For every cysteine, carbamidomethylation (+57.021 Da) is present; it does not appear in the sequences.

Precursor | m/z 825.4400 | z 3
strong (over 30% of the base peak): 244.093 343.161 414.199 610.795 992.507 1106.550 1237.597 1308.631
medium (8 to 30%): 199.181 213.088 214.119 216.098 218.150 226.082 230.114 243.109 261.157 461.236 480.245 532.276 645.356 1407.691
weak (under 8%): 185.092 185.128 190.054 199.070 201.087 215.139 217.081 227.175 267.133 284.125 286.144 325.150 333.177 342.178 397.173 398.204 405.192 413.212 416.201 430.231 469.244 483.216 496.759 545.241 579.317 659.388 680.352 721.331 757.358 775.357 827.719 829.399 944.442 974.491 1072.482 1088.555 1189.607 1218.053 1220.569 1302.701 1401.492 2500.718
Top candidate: RLIGDAAKNQVAMNPTNTVFDAK
P(correct): 90%
Modified residues: none; Chemical formula: C106H176N32O34S; Calculated mass: 2473.2747 Da; Error: +9.5 ppm; Bonds covered: 10 of 22; From protein: Heat shock cognate 71 kDa protein (HSPA8, P11142); Residues: 49-71; Species: Homo sapiens; Residues the ladder does not order: R1-Q10, P15-N17, A22-K23
Ions assigned:
y2: 218.150
internal-GDA: 244.093
y3: 333.177
internal-NQV: 342.178
internal-PTNT: 414.199
internal-VAMN: 416.201
y4: 480.245
y9^2: 496.759
y5: 579.317
y11-NH3^2: 610.795
y6: 680.352
y9-H2O: 974.491
y9: 992.507
y10-H2O: 1088.555
y10: 1106.550
y11-NH3: 1220.569
y11: 1237.597
y12: 1308.631
y13: 1407.691

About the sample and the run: Sample from Homo sapiens. Sample details: material: cord blood-derived erythroid cells; method: label-free, Q Exactive. Spectra were acquired by HCD fragmentation.